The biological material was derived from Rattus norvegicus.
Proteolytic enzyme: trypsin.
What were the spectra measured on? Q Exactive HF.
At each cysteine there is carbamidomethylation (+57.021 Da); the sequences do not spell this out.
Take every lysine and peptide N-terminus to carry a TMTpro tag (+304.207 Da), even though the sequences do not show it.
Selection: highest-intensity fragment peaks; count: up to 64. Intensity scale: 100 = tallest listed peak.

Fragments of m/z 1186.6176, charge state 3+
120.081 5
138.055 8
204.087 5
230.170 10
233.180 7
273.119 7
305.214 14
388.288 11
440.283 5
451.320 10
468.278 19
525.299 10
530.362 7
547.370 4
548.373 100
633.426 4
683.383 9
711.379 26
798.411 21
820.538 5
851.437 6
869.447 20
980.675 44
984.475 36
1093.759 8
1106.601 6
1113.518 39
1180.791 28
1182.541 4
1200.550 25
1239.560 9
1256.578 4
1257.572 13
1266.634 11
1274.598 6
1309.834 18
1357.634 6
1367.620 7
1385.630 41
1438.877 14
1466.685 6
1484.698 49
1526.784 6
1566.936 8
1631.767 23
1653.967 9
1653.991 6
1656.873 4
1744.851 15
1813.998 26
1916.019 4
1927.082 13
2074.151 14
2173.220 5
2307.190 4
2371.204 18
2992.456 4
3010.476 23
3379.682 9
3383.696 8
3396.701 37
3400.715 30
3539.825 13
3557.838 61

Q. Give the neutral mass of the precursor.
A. In daltons, 3556.831, from (m/z − 1.00728) × 3.

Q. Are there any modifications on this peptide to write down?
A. No, none.

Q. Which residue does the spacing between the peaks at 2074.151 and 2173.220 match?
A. Here the gap is 99.069, a match for valine (V) with its residue mass of 99.068.

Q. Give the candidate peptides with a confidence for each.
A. YGWSADESGQVFICSQEESIKPK - 0.99

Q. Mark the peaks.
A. 120.081 is Imm-F; 273.119 is internal SGQ; 305.214 is whole tag; 440.283 is a1; 451.320 is y1; 468.278 is b1; 525.299 is b2; 530.362 is y2-H2O; 548.373 is y2; 633.426 is internal SIK; 683.383 is a3; 711.379 is b3; 798.411 is b4; 851.437 is b5-H2O; 869.447 is b5; 980.675 is y3; 984.475 is b6; 1093.759 is y4; 1113.518 is b7; 1180.791 is y5; 1182.541 is b8-H2O; 1200.550 is b8; 1239.560 is b9-H2O; 1257.572 is b9; 1309.834 is y6; 1357.634 is a10; 1367.620 is b10-H2O; 1385.630 is b10; 1438.877 is y7; 1466.685 is b11-H2O; 1484.698 is b11; 1566.936 is y8; 1631.767 is b12; 1653.967 is y9; 1744.851 is b13; 1813.998 is y10; 1927.082 is y11; 2074.151 is y12; 2173.220 is y13; 2992.456 is b21-H2O; 3010.476 is b21; 3557.838 is prec

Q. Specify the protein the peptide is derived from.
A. Eukaryotic translation initiation factor 3 subunit K (Eif3k, A0A8I6AIB7), residues 177 to 199 (other genes whose proteins hold it: 1).

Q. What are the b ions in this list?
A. b1, b2, b3, b4, b5, b6, b7, b8, b9, b10, b11, b12, b13 and b21.